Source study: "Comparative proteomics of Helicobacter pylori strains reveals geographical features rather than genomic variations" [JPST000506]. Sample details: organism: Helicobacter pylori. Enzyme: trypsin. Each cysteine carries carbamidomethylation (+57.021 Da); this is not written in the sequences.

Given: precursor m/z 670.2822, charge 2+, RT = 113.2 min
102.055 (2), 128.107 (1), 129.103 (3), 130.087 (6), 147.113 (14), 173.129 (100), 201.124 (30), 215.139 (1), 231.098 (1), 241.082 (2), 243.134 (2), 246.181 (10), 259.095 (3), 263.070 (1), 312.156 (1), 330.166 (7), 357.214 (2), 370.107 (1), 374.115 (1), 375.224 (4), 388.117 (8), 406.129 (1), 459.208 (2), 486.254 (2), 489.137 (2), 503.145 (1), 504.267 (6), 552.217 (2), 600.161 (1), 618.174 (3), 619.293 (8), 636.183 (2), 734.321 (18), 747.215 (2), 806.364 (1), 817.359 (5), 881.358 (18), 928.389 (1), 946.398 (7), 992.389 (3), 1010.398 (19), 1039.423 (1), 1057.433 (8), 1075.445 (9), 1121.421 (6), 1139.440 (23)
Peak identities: {"y1 +K": 147.113, "y2 +V": 246.181, "y3 +E": 375.224, "y4 +E": 504.267, "y5 +D": 619.293, "y6 +D": 734.321, "y7 +M(+15.99)": 881.358, "y8 +E": 1010.398, "y9 +E": 1139.440, "b2 +SL": 201.124, "b3 +E": 330.166, "b4 +E": 459.208, "y1-H2O": 129.103, "y1-NH3": 130.087, "y3-H2O": 357.214, "y4-H2O": 486.254, "y7-CH4SO": 817.359, "y8-CH4SO": 946.398, "y8-H2O": 992.389, "y9-CH4SO": 1075.445, "y9-H2O": 1121.421, "b3-H2O": 312.156, "a2": 173.129, "LE-CO internal": 215.139, "EE-CO internal": 231.098, "EE-H2O internal": 241.082, "LE internal": 243.134, "EE internal": 259.095, "M(+15.99)D internal": 263.070, "EEM(+15.99)-H2O internal": 388.117, "EEM(+15.99) internal": 406.129, "immonium E": 102.055}
Rank 1: SLEEM(+15.99)DDEEVK
How sure: very strong
Next best: none in contention
Molecular formula: C53H86N12O26S
Bond coverage: 9 of 10
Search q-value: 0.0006
Measured neutral mass: 1338.550 Da